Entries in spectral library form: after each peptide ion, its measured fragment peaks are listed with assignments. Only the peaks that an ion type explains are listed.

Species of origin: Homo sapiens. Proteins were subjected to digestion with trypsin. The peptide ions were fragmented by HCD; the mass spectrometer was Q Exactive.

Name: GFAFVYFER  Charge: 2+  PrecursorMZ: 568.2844
120.081	100	imm(F)
136.076	33	imm(Y)
175.119	18	y1
177.102	68	a2
191.118	13	internal FA-CO
205.097	55	b2
219.113	13	internal FA
276.134	25	b3
451.232	12	y3
614.293	47	y4
713.361	43	y5
860.430	38	y6
931.466	31	y7
Conf.: confident, 99%

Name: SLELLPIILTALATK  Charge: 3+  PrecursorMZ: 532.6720
102.055	12	imm(E)
129.102	20	y1-H2O
147.113	14	y1
173.092	16	internal TA
173.128	100	a2
183.149	44	internal LP-CO
201.123	42	b2
211.145	43	internal LP
215.138	23	internal LT
243.134	20	internal LE
248.161	26	y2
286.174	17	internal LTA
319.197	27	y3
330.165	34	b3
432.282	20	y4
443.247	44	b4
538.323	14	b5-H2O
556.333	15	b5
604.367	53	y6
653.386	16	b6
717.448	45	y7
830.525	20	y8
Conf.: confident, 99%